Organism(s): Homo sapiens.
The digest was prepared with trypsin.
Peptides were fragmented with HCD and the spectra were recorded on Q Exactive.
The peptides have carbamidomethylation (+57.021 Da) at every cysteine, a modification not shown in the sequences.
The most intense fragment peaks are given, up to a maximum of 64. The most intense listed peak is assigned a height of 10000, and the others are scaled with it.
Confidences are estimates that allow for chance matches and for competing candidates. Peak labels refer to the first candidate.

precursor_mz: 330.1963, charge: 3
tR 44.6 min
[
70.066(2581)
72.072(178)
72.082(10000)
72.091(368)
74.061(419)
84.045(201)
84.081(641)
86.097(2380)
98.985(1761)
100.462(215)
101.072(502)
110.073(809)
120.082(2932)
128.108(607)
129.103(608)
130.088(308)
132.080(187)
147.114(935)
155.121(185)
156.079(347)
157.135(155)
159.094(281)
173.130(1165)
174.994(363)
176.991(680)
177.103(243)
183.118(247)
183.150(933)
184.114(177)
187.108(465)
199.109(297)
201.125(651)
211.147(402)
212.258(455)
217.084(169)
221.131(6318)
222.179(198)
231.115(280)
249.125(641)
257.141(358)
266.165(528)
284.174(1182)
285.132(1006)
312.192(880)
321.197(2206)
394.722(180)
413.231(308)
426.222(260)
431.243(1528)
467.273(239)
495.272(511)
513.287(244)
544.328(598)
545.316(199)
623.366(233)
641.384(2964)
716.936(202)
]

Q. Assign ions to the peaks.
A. y1 +K at 147.114, y1++ at 74.061, y2 +H at 284.174, y3 +F at 431.243, y4 +I at 544.328, y5 +P at 641.384, y5++ at 321.197, y6++ +F at 394.722, b2 +VT at 201.125, y1-H2O at 129.103, y1-NH3 at 130.088, y2-H2O at 266.165, y3-H2O at 413.231, b2-H2O at 183.118, a2 at 173.130, internal PI-CO at 183.150, internal PI at 211.147, internal TF-CO at 221.131, internal TF-H2O at 231.115, internal TF at 249.125, internal PIFH at 495.272, immonium P at 70.066, immonium V at 72.082, immonium K-NH3 at 84.081, immonium L/I at 86.097, immonium H at 110.073, immonium F at 120.082

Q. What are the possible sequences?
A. VTFPIFHK
Assignment confidence: 0.99

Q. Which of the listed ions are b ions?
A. b2.

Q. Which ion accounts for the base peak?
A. That's immonium V at m/z 72.082, in other words the immonium ion of valine.

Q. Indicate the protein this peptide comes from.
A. Probable glutathione peroxidase 8 (GPX8, Q8TED1), residues 132 to 139.

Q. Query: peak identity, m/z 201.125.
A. The identity of the m/z 201.125 peak is b2: the first 2 residues (VT), charge 1+.